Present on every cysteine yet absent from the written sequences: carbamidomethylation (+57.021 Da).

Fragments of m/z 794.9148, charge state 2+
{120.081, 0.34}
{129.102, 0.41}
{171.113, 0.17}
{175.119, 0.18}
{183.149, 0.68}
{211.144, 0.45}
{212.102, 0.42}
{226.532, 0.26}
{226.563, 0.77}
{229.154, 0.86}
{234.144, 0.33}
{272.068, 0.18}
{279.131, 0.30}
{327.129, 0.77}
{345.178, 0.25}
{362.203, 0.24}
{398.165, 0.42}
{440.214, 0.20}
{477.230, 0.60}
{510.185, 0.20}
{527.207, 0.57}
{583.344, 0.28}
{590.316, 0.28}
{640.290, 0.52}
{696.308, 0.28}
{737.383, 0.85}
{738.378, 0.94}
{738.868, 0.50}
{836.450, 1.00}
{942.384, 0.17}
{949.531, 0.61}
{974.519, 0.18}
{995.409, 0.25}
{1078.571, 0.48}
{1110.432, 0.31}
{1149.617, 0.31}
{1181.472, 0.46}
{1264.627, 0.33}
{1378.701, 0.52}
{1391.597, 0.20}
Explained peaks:
234.144,y(2) +SK
362.203,y(3) +Q
477.230,y(4) +D
590.316,y(5) +I
737.383,y(6) +F
836.450,y(7) +V
949.531,y(8) +I
1078.571,y(9) +E
1149.617,y(10) +A
1264.627,y(11) +D
1378.701,y(12) +N
738.378,y(13)++ +P
211.144,b(2) +IP
440.214,b(4) +ND
640.290,b(6) +AE
129.102,y(1)-H2O
345.178,y(3)-NH3
183.149,a(2)
212.102,int(PN)
327.129,int(PND)
398.165,int(PNDA)
527.207,int(PNDAE)
120.081,immonium F
Candidate: IPNDAEIVFIDQSK
Assignment confidence: confident
PTMs: none | Chemical formula: C71H113N17O24 | Mass error: +0.4 ppm | Explained intensity: 68% | Backbone bonds with an ion: 12 of 13 | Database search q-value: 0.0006 | Organism: Fervidobacterium changbaicum | Observed mass: 1587.815 Da | Order not fixed by the main ion series: S13-K14

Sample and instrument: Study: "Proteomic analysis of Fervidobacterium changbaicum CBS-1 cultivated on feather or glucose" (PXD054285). Organism of origin: Fervidobacterium changbaicum. The sample: strain: CBS-1; genome: CP026721. The peptides come from proteins digested with trypsin. Note that the instrument was Orbitrap Exploris 480.